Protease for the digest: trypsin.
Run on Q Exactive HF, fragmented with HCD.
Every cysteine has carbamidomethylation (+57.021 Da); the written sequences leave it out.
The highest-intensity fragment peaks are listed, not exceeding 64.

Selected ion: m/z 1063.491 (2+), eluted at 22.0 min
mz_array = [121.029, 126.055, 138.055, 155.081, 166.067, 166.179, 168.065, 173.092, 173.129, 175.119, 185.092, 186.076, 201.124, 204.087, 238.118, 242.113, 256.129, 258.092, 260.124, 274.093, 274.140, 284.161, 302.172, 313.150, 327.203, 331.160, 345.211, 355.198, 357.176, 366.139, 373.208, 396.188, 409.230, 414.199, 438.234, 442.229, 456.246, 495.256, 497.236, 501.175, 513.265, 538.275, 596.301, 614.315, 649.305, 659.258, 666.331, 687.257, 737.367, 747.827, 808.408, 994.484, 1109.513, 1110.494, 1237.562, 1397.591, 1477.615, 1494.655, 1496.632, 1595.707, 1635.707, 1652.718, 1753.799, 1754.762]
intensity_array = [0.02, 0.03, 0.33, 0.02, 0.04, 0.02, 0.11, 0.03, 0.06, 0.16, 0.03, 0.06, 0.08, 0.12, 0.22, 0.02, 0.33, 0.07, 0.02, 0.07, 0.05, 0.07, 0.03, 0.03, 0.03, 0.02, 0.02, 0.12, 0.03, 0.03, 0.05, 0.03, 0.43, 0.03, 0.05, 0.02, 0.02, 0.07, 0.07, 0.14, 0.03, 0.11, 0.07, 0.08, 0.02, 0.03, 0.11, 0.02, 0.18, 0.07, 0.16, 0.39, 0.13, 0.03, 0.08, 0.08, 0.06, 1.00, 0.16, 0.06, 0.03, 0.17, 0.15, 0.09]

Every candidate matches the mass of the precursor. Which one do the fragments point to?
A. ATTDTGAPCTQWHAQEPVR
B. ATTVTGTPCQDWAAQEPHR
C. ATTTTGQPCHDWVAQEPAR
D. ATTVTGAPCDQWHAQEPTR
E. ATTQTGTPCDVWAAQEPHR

Answer B: ATTVTGTPCQDWAAQEPHR.

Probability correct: 99%
Fragment matches: 155.081 (b2-18) | 173.092 (b2) | 173.129 (int TV-28) | 175.119 (y1) | 201.124 (int TV) | 242.113 (int TGT-18) | 256.129 (b3-18) | 258.092 (int PC) | 260.124 (int TGT) | 274.140 (b3) | 284.161 (int TTV-18) | 302.172 (int TTV) | 345.211 (a4) | 355.198 (b4-18) | 357.176 (int TGTP) | 373.208 (b4) | 409.230 (y3) | 456.246 (b5-18) | 501.175 (int PCQD) | 513.265 (b6-18) | 538.275 (y4) | 614.315 (b7-18) | 649.305 (y5-17) | 666.331 (y5) | 687.257 (int PCQDW) | 737.367 (y6) | 747.827 (y12(2+)) | 808.408 (y7) | 994.484 (y8) | 1109.513 (y9) | 1237.562 (y10) | 1397.591 (y11) | 1477.615 (y12-17) | 1494.655 (y12) | 1595.707 (y13) | 1635.707 (y14-17) | 1652.718 (y14)